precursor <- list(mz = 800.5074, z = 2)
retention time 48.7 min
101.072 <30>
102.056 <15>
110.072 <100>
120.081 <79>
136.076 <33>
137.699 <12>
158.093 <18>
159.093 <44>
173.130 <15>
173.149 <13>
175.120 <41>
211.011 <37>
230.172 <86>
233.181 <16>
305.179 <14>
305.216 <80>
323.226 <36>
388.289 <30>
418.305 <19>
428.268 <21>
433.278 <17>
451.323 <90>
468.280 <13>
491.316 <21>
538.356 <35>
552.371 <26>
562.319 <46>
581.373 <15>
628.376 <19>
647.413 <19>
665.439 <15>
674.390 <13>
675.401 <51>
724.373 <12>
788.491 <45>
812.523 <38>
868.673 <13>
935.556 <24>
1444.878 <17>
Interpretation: (tmtpro)-QELIFLTK(tmtpro)
ID confidence: near certain
Theoretical neutral mass: 1598.9893 Da | Share of listed intensity explained: 44% | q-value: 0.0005 | Protein: Tax1-binding protein 1 homolog (Tax1bp1, Q3UKC1) | Species: Mus musculus | Neutral mass: 1599.000 Da
Peak annotations:
mz,ion
451.323,y1
305.216,intact tag
120.081,Imm-F
675.401,b3
562.319,b2
788.491,b4
812.523,y4
101.072,Imm-Q
552.371,y2
935.556,b5
647.413,a3
433.278,b1
102.056,Imm-E

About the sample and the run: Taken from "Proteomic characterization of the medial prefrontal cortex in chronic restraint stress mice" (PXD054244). The sample originates from Mus musculus. Experimental condition: material: medial prefrontal cortex. Proteolysis: trypsin. Data were collected on Orbitrap Fusion Lumos.